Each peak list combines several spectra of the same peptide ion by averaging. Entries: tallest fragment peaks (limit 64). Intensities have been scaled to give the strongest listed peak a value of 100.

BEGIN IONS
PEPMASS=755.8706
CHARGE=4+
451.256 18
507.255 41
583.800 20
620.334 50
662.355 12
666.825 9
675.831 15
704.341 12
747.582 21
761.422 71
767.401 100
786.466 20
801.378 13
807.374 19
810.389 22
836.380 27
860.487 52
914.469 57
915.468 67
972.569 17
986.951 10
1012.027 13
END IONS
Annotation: y4 at 507.26 | y5 at 620.33 | y6 at 767.40 | y7 at 914.47 | y14(2+) at 807.37 | b4 at 451.26 | b7 at 662.36 | b8 at 761.42 | b9 at 860.49 | b14(2+) at 675.83 | b15(2+) at 704.34 | b14-18(2+) at 666.83 | b17-17(2+) at 801.38 | y7 isotope at 915.47
Sequences that fit:
* LVHTGPGVVSM[+15.9949]ANAGPNTN[+0.9840]GSQFFIC[+57.0215]TVK [50%]
* LVHTGPGVVSM[+15.9949]ANAGPN[+0.9840]TNGSQFFIC[+57.0215]TVK [30%]
The fragments leave the site open.

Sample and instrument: Organism of origin: Zea mays. Note that fragmentation was by CID.